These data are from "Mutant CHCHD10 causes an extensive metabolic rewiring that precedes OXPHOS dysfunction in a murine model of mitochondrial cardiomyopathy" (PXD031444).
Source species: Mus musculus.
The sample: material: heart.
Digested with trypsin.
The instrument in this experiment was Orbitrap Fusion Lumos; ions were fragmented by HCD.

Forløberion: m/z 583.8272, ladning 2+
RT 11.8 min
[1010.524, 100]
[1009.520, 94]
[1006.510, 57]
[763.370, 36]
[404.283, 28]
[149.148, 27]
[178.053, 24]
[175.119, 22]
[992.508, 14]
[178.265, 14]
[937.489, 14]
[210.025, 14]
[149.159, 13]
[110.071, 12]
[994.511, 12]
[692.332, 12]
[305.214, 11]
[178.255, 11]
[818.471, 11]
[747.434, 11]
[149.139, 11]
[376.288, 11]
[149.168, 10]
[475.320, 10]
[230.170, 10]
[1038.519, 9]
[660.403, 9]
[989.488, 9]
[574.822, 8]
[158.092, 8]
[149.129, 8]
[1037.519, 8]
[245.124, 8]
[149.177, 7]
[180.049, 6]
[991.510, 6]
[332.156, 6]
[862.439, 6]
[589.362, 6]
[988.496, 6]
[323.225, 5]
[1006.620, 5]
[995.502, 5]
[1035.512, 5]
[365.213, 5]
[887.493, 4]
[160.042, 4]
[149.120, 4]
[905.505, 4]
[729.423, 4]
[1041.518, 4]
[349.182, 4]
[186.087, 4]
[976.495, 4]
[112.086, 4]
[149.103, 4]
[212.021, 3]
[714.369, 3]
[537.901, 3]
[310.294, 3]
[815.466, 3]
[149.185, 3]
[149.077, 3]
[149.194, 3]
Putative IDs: {"(tmtpro)-VAGGASASSR": 0.99}
PTMs: a TMTpro tag on the N-terminus; Formula: C41[13C]7H84N14[15N]2O17; Mass error: +1.9 ppm; Share of listed intensity explained: 28%; Protein match: Phosphatidylinositol-3-phosphate phosphatase MTMR1 (Mtmr1, Q9Z2C4); Protein positions: 35-44; Protein's organism: Mus musculus
Ions assigned: 763.37 y9, 404.28 b1, 175.12 y1, 692.33 y8, 305.21 tag ion, 818.47 b7, 747.43 b6, 376.29 a1, 475.32 b2, 660.40 b5, 574.82 precursor-18^2, 158.09 y1-17, 245.12 y2-17, 332.16 y3-17, 589.36 b4, 887.49 b8-18, 905.51 b8, 729.42 b6-18, 349.18 y3, 186.09 AGG internal, 112.09 imm R-17